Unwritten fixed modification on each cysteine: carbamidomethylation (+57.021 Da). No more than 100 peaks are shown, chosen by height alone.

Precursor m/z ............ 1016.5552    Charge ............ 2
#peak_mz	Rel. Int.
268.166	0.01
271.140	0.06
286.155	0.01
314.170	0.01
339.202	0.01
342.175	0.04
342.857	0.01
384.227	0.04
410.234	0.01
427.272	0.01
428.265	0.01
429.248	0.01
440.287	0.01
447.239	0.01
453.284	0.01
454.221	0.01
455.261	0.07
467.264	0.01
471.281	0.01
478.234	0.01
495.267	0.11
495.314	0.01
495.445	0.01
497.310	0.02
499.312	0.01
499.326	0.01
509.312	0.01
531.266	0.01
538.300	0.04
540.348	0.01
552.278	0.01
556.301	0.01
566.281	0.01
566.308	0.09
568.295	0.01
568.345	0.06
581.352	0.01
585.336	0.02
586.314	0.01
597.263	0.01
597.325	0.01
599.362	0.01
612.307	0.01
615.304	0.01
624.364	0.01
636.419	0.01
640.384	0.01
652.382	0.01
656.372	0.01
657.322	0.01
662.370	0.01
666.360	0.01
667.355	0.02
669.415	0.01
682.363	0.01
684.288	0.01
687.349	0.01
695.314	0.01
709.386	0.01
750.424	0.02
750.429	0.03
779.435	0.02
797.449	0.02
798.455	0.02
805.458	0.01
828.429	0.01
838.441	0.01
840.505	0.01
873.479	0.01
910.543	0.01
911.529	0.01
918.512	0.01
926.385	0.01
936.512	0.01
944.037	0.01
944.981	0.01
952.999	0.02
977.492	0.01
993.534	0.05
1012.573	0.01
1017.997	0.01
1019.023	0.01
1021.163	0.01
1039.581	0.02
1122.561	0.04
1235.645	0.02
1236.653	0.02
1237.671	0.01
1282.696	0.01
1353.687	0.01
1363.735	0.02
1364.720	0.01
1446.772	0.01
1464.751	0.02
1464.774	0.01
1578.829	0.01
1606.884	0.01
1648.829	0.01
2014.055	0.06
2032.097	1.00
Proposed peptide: IGAAAAITQLEGWAIAPNHK 99%
Monoisotopic mass: 2031.0902 Da | Precursor error: +2.8 ppm | Matched intensity: 71% | Backbone bonds with an ion: 11 of 19 | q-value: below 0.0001 | Protein's organism: Caulobacter vibrioides | Order not fixed by the main ion series: I1-A5, A14-I15, P17-K20
Fragment annotation: 495.27 y4, 566.31 y5, 750.42 y7, 936.51 y8, 993.53 y9, 1122.56 y10, 1235.65 y11, 1363.74 y12, 682.36 y12++, 1464.75 y13, 384.23 b5, 455.26 b6, 568.35 b7, 797.45 b9, 910.54 b10, 1039.58 b11, 1282.70 b13, 478.23 y4-NH3, 662.37 y6-NH3, 1446.77 y13-H2O, 779.44 b9-H2O, 540.35 a7, 2032.10 p, 271.14 int. GAAA, 798.46 b9 isotope, 1236.65 y11 isotope

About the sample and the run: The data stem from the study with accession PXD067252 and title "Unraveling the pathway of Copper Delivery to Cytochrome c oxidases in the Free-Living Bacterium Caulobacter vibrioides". Derived from Caulobacter vibrioides NA1000. Conditions of this sample: strain: NA1000; material: whole cells. Protein digestion was performed with trypsin. Source instrument: timsTOF Pro.